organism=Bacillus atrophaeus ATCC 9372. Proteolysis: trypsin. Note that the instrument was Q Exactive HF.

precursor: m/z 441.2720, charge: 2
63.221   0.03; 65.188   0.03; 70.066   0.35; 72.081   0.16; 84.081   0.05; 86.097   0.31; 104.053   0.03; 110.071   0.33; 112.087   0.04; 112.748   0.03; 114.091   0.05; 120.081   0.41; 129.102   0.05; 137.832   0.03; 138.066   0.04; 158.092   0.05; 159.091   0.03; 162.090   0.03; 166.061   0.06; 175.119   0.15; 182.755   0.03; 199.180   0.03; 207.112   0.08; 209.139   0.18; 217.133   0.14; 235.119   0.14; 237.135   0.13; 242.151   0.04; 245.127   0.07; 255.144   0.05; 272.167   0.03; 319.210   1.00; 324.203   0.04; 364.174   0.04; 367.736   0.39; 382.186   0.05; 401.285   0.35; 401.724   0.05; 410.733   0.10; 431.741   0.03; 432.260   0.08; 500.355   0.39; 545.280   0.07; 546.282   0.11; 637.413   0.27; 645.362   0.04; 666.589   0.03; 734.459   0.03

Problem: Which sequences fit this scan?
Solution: FPHVLLR
Reliability: firm
Other contenders: none found

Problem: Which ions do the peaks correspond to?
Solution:
319.210 y5 2+
120.081 imm(F)
500.355 y4
367.736 y6 2+
401.285 y3
70.066 imm(P)
110.071 imm(H)
86.097 imm(L/I)
637.413 y5
209.139 int. HV-CO
72.081 imm(V)
175.119 y1
235.119 int. PH
217.133 a2
237.135 int. HV
432.260 precursor-H2O 2+
245.127 b2
158.092 y1-NH3
382.186 b3
112.087 imm(R-NH3)
364.174 b3-H2O
734.459 y6

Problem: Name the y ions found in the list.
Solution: y1, y3, y4, y5 and y6.

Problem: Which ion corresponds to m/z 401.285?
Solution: At m/z 401.285 the ion is y3, which denotes the last 3 residues (LLR), charge 1+.